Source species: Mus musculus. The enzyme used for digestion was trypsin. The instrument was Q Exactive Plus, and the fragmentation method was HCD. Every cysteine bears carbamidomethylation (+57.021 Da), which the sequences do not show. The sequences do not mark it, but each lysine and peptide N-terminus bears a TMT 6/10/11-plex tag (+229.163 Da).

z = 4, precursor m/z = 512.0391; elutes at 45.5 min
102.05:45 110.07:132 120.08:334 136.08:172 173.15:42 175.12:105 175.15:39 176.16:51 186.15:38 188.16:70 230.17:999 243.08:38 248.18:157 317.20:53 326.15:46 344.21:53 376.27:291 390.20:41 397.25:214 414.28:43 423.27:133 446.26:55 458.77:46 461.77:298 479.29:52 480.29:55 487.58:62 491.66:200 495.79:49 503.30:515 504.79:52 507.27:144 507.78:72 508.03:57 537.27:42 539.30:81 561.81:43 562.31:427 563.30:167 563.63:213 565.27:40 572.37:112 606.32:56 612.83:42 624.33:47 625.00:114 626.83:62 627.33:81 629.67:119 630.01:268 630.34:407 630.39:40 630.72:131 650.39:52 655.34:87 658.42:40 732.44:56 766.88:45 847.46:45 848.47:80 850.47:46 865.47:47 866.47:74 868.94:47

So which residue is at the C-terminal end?
K, lysine.

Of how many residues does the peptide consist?
A total of 12 residues.

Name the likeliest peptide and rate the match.
* SKGNYDEGFGRK, very strong, 99%

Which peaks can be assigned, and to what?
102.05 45 imm. E
110.07 132 none
120.08 334 imm. F
136.08 172 imm. Y
173.15 42 none
175.12 105 none
175.15 39 none
176.16 51 none
186.15 38 none
188.16 70 none
230.17 999 whole tag
243.08 38 none
248.18 157 none
317.20 53 b1
326.15 46 none
344.21 53 none
376.27 291 y1
390.20 41 none
397.25 214 y5++
414.28 43 none
423.27 133 b4++
446.26 55 none
458.77 46 none
461.77 298 y6++
479.29 52 none
480.29 55 none
487.58 62 none
491.66 200 none
495.79 49 b5-H2O++
503.30 515 none
504.79 52 b5++
507.27 144 none
507.78 72 prec-NH3++++
508.03 57 prec-NH3++++ isotope
537.27 42 none
539.30 81 none
561.81 43 none
562.31 427 b6++
563.30 167 none
563.63 213 none
565.27 40 none
572.37 112 y3-NH3
606.32 56 none
612.83 42 none
624.33 47 none
625.00 114 none
626.83 62 b7++
627.33 81 b7++ isotope
629.67 119 none
630.01 268 none
630.34 407 none
630.39 40 none
630.72 131 none
650.39 52 none
655.34 87 b8++
658.42 40 none
732.44 56 none
766.88 45 none
847.46 45 none
848.47 80 none
850.47 46 none
865.47 47 none
866.47 74 none
868.94 47 none

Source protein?
LIM domain-containing protein 2 (Limd2, Q8BGB5), residues 99 to 110.